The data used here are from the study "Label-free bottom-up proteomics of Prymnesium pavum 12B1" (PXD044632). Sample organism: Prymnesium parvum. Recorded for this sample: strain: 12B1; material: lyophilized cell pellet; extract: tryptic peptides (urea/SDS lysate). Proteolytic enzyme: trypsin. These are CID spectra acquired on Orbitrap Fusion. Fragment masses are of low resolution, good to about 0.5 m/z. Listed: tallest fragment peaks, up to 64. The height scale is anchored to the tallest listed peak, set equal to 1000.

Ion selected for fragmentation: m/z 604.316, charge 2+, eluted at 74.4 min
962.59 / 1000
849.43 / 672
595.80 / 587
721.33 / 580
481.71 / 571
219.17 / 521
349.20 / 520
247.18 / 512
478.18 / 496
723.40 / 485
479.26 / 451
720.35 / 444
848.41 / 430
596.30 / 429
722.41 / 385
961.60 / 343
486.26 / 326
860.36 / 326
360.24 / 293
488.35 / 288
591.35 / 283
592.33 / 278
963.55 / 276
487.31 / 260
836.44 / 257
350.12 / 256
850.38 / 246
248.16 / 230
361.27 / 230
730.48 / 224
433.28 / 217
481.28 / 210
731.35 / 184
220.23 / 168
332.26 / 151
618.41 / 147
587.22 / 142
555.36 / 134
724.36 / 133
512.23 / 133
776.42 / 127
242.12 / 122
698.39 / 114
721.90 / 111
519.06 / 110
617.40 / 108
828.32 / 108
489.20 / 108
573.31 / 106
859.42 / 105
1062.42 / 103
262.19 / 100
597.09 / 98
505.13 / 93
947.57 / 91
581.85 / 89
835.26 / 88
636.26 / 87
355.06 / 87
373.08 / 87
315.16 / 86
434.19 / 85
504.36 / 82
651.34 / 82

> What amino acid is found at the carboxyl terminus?
Arginine, symbol R.

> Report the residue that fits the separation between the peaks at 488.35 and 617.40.
The difference is 129.05, which corresponds to glutamate (E), residue mass 129.04.

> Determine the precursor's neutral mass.
It is 1206.617 Da, since (m/z − 1.00728) × 2 gives that value.

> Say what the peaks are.
y2 (262.19); y3 (349.20); y4 (478.18); y5 (591.35); y6 (720.35); y7 (848.41); y8 (961.60); y8 2+ (481.28); b2 (247.18); b3 (360.24); b4 (488.35); b5 (617.40); b6 (730.48); b7 (859.42); y5-H2O (573.31); a2 (219.17); a3 (332.26); precursor-H2O 2+ (595.80); precursor-NH3 2+ (596.30); b4 isotope (489.20)

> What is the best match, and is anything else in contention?
VFLQEIESSR - 0.99